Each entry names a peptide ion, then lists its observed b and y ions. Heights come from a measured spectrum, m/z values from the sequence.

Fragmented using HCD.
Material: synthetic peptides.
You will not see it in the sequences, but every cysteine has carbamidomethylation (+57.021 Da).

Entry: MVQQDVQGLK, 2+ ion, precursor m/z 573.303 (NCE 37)
147.113	67	y1+
231.116	43	b2+
260.197	23	y2+
317.218	100	y3+
359.175	9	b3+
445.277	65	y4+
544.345	62	y5+
659.372	90	y6+
787.431	59	y7+
915.489	63	y8+
1014.558	20	y9+

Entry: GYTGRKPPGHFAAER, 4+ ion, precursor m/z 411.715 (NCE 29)
175.119	7	y1+
221.092	5	b2+
297.156	3	y5++
304.162	2	y2+
327.835	3	y9+++
351.186	1	b10+++
365.685	8	y6++
375.199	16	y3+
380.709	1	b7++
441.574	13	y12+++
442.722	10	y8++
446.236	29	y4+
475.257	100	y13+++
491.249	11	y9++
526.275	25	b10++
529.611	4	y14+++
535.262	1	b5+
593.304	25	y5+
599.809	1	b11++
663.357	4	b6+
730.363	2	y6+
787.385	3	y7+
884.437	2	y8+

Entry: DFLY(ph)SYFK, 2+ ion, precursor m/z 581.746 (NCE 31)
147.113	10	y1+
263.103	45	b2+
294.181	20	y2+
376.187	4	b3+
450.699	18	y6++
457.245	8	y3+
524.233	5	y7++
544.277	22	y4+
619.216	2	b4+
787.306	95	y5+
900.390	100	y6+

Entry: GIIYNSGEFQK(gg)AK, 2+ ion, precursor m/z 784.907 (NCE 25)
147.113	11	y1+
171.113	17	b2+
218.150	16	y2+
284.197	71	b3+
447.260	9	b4+
460.288	21	y3+
504.759	5	y8++
561.781	15	y9++
588.346	9	y4+
643.312	82	y10++
648.335	8	b6+
699.854	57	y11++
735.415	22	y5+
756.396	5	y12++
864.457	18	y6+
921.479	59	y7+
1008.511	82	y8+
1122.554	100	y9+
1285.617	85	y10+
1351.664	6	b11+
1398.701	7	y11+
1422.701	6	b12+

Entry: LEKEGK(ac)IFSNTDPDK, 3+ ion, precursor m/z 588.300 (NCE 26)
147.113	6	y1+
243.134	19	b2+
262.140	2	y2+
359.193	57	y3+
364.203	31	b6++
371.229	2	b3+
388.675	3	y7++
420.745	19	b7++
462.209	23	y8++
474.219	8	y4+
494.279	6	b8++
500.271	3	b4+
518.751	2	y9++
537.795	4	b9++
557.293	2	b5+
575.267	15	y5+
594.817	2	b10++
645.340	2	b11++
689.310	37	y6+
696.836	1	y12++
702.854	6	b12++
727.398	54	b6+
760.883	52	y13++
776.342	100	y7+
825.404	36	y14++
840.483	46	b7+
923.411	78	y8+
987.551	7	b8+
1036.495	13	y9+
1074.583	2	b9+

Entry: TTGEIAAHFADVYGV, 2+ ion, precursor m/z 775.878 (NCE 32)
118.086	15	y1+
175.108	80	y2+
203.103	31	b2+
260.124	4	b3+
338.171	40	y3+
389.167	19	b4+
502.251	6	b5+
557.762	24	b11++
573.288	5	b6+
644.325	6	b7+
781.384	23	b8+
907.431	3	y8+
928.452	20	b9+
978.468	2	y9+
999.489	16	b10+
1049.505	4	y10+
1114.516	100	b11+
1162.589	4	y11+
1213.585	69	b12+
1348.653	9	y13+
1376.648	9	b13+
1433.670	4	b14+

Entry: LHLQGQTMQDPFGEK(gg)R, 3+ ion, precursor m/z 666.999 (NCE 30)
175.119	5	y1+
251.150	18	b2+
364.234	10	b3+
375.698	3	y5++
389.714	11	b7++
417.257	10	y2+
424.225	56	y6++
455.234	3	b8++
481.738	3	y7++
492.293	10	b4+
519.263	3	b9++
546.299	6	y3+
549.314	4	b5+
576.777	3	b10++
603.321	37	y4+
677.373	15	b6+
750.389	29	y5+
778.421	29	b7+
847.442	100	y6+
909.461	12	b8+
962.469	27	y7+
1037.520	5	b9+
1090.528	17	y8+
1152.547	18	b10+

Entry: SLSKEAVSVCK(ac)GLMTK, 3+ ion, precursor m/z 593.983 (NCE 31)
147.113	23	y1+
201.123	27	b2+
248.160	31	y2+
379.201	25	y3+
440.225	33	y7++
489.759	4	y8++
492.285	6	y4+
545.293	7	b5+
549.307	59	y5+
616.330	23	b6+
715.398	30	b7+
719.412	46	y6+
790.413	19	y14++
802.430	45	b8+
879.443	100	y7+
901.499	15	b9+
978.511	23	y8+
1065.543	20	y9+

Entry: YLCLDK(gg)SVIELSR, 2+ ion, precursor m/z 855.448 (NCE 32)
175.119	10	y1+
262.151	20	y2+
277.155	26	b2+
375.235	28	y3+
437.185	53	b3+
504.278	44	y4+
550.269	4	b4+
580.817	4	y9++
617.362	41	y5+
637.359	4	y10++
665.296	6	b5+
716.430	32	y6+
717.375	35	y11++
773.917	7	y12++
803.462	95	y7+
907.434	5	b6+
994.466	3	b7+
1045.600	59	y8+
1093.535	2	b8+
1160.627	100	y9+
1273.711	72	y10+
1433.742	53	y11+

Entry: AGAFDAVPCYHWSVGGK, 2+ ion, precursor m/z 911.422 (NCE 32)
129.066	4	b2+
147.113	2	y1+
200.103	14	b3+
204.134	2	y2+
261.156	11	y3+
347.171	3	b4+
360.224	4	y4+
447.256	10	y5+
462.198	16	b5+
467.233	2	y8++
533.235	18	b6+
547.248	1	y9++
595.774	14	y10++
632.304	5	b7+
633.336	19	y6+
645.308	2	y11++
770.394	11	y7+
933.458	7	y8+
1093.488	4	y9+
1189.510	1	b11+
1190.541	100	y10+
1289.609	8	y11+
1360.647	6	y12+
1475.674	5	y13+

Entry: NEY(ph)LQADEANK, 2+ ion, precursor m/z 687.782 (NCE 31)
147.113	13	y1+
244.093	73	b2+
261.156	30	y2+
332.193	29	y3+
461.235	37	y4+
487.122	79	b3+
576.262	45	y5+
600.207	20	b4+
630.761	2	y10++
647.299	100	y6+
728.265	7	b5+
775.358	64	y7+
799.302	3	b6+
888.442	77	y8+
914.329	3	b7+
1131.472	64	y9+
1260.514	1	y10+

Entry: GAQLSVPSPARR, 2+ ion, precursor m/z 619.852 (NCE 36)
129.066	26	b2+
175.119	63	y1+
257.124	71	b3+
342.201	33	y6++
370.208	14	b4+
391.735	16	y7++
435.251	6	y8++
457.241	12	b5+
491.793	13	y9++
499.310	6	y4+
555.823	13	y10++
586.342	6	y5+
683.395	100	y6+
782.463	14	y7+
869.495	33	y8+
982.579	6	y9+
1064.585	13	b11+

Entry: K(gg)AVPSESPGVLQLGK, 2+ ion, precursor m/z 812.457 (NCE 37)
147.113	4	y1+
204.134	12	y2+
314.182	33	b2+
317.218	17	y3+
413.251	100	b3+
445.277	12	y4+
510.303	1	b4+
558.361	27	y5+
606.335	2	y12++
657.429	4	y6+
714.451	4	y7+
726.378	3	b6+
739.404	6	b14++
811.504	45	y8+
813.410	2	b7+
898.536	15	y9+
967.484	2	b9+
1027.578	4	y10+
1066.553	4	b10+
1114.610	7	y11+
1211.663	36	y12+
1310.731	3	y13+
1381.769	1	y14+

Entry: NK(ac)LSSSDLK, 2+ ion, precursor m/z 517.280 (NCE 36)
147.113	50	y1+
260.197	32	y2+
285.156	75	b2+
375.224	13	y3+
398.240	11	b3+
462.256	5	y4+
549.288	18	y5+
636.320	100	y6+
749.404	46	y7+